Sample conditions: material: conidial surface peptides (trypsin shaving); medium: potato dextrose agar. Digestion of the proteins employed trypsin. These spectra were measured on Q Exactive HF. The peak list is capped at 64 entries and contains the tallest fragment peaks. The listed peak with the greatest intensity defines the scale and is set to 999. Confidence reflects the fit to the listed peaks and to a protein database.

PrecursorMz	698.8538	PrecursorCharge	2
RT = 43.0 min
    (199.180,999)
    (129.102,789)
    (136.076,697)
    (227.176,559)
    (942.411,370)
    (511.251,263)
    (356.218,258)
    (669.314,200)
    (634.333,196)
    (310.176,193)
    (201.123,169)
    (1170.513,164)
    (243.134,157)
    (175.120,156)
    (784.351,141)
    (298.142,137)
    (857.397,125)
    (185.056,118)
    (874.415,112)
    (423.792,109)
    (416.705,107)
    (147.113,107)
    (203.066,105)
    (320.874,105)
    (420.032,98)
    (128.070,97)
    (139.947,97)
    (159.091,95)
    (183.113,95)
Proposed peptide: IIEVSADSASNYK
Certainty: very high
Alternatives: none in contention
Modifications: none
Molecular formula: C60H97N15O23
Mass error: +3.5 ppm
Backbone bonds with an ion: 8 of 12
Order not fixed by the main ion series: S5-A6, S8-A9, S10-N11
Identified fragments:
* 199.18 = a2
* 129.10 = y1-H2O
* 136.08 = imm(Y)
* 227.18 = b2
* 942.41 = y9
* 511.25 = y4
* 356.22 = b3
* 669.31 = y6
* 310.18 = y2
* 1170.51 = y11
* 243.13 = int. IE
* 784.35 = y7
* 185.06 = int. DS-H2O
* 147.11 = y1
* 203.07 = int. DS